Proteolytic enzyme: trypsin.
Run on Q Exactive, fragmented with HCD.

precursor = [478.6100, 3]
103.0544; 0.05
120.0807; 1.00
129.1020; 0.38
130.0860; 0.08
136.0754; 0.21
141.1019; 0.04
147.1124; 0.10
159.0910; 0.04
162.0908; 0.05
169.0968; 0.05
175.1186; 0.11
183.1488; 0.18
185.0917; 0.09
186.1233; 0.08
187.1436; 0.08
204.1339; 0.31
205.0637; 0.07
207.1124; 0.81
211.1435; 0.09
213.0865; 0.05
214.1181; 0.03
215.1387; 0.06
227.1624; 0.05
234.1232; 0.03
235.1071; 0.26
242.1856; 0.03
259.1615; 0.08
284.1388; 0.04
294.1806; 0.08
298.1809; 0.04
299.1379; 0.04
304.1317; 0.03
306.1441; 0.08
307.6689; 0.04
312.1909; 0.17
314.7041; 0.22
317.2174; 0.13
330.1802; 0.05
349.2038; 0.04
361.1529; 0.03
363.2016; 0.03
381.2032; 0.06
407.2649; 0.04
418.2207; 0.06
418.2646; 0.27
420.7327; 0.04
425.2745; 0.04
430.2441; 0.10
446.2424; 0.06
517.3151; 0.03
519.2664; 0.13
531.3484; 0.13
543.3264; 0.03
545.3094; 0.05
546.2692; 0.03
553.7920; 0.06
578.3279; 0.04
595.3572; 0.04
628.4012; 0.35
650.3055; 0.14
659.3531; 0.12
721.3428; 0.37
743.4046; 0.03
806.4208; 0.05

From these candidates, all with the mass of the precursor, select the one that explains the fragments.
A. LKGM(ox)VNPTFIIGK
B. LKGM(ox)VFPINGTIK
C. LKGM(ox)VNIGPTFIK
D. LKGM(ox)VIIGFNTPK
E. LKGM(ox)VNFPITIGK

E

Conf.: high
Annotation: 120.08 Imm-F | 129.10 y1-H2O | 628.40 y6 | 204.13 y2 | 418.26 y4 | 314.70 y6++ | 312.19 int. PIT | 317.22 y3 | 531.35 y5 | 659.35 b6 | 147.11 y1 | 294.18 int. PIT-H2O | 130.09 y1-NH3 | 186.12 y2-H2O | 446.24 b4 | 330.18 b6++ | 806.42 b7 | 545.31 b5 | 425.27 int. PITI | 141.10 b3-H2O++ | 595.36 b6-CH4SO | 304.13 int. GM(ox)V | 517.32 a5 | 242.19 b2 | 361.15 int. M(ox)VN